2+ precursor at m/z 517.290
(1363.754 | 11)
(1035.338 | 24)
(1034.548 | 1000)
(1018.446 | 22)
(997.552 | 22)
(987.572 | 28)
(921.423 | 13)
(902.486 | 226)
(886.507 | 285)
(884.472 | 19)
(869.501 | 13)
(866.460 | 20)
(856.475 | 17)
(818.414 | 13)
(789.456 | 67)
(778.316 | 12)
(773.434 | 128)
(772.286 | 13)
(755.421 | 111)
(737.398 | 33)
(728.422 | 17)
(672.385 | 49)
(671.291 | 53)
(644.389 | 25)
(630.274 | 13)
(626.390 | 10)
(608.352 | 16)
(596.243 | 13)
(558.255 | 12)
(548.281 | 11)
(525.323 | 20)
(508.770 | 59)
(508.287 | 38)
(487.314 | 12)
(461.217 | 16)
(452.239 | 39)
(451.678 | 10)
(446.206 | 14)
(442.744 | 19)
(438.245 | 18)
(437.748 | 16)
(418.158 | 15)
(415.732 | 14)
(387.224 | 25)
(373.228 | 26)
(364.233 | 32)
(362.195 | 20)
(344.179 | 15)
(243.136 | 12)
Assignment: FPKLWTEL, probability 99%
Modified residues: none; Formula: C52H76N10O12; Matched intensity: 43%; Protein: Ubiquitin carboxyl-terminal hydrolase 34 (USP34, Q70CQ2); Protein's organism: Homo sapiens; Observed mass: 1032.565 Da
Fragment annotation:
243.136	y2-H2O
344.179	y3-H2O
362.195	y3
373.228	b3
387.224	b6++
442.744	b7-H2O++
508.287	precursor-H2O++
508.770	precursor-NH3++
525.323	internal PKLW
548.281	y4
644.389	a5
672.385	b5
755.421	b6-H2O
773.434	b6
789.456	y6
869.501	y7-NH3
884.472	b7-H2O
886.507	y7
902.486	b7

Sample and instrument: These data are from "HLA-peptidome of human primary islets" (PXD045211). Sampled organism(s): Homo sapiens. Enzyme: none (no digestion step). The mass spectrometer was timsTOF SCP.